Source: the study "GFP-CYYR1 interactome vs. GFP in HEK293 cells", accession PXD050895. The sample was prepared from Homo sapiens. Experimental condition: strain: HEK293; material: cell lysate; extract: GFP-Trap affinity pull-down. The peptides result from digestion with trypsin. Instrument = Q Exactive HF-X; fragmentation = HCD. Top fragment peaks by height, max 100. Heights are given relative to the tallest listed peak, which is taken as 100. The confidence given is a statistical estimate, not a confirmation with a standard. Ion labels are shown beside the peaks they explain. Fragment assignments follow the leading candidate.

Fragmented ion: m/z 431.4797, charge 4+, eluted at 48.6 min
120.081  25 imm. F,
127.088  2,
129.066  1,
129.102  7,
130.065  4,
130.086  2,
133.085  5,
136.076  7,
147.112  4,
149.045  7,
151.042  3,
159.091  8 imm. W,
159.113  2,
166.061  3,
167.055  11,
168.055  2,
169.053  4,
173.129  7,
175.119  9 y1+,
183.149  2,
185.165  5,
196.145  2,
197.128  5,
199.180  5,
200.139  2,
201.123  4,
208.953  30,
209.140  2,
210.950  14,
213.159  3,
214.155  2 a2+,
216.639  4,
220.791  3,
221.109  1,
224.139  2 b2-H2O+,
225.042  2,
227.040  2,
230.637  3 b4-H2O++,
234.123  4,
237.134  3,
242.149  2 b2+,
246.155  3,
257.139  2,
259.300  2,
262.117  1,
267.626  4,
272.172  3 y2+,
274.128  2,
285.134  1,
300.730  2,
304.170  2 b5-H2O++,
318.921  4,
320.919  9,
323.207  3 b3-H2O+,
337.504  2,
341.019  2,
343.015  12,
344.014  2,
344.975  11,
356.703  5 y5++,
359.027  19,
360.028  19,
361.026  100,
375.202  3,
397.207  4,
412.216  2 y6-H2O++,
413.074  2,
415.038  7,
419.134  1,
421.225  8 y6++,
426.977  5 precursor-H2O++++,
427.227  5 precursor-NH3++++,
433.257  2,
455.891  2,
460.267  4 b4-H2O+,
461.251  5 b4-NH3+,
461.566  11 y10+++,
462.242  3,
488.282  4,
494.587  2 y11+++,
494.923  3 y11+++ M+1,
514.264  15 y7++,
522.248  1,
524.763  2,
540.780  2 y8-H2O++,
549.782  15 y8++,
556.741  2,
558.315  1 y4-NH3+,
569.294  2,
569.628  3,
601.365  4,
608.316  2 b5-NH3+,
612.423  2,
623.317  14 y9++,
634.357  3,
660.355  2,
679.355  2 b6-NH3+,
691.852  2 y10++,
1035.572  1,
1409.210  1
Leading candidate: QLVHFAWEHFRPR - 0.99
Mods: none
Formula: C82H115N25O17
Error: -0.3 ppm
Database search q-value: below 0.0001
Source protein: Opioid growth factor receptor (OGFR, Q9NZT2)
Residues: 269-281
Measured neutral mass: 1721.890 Da
Order not shown by the fragments: Q1-L2, H9-R11